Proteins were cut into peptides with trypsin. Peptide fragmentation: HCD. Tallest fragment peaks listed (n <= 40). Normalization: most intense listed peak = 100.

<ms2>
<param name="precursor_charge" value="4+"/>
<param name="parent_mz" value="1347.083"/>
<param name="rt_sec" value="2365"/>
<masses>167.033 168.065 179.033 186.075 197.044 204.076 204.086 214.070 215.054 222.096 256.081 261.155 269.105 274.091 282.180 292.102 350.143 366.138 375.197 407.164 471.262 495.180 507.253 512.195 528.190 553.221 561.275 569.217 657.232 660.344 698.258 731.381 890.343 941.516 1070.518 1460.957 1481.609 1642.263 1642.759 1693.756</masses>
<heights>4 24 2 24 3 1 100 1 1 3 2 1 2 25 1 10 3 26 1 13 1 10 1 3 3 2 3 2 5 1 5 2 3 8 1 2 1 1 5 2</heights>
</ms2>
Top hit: not identified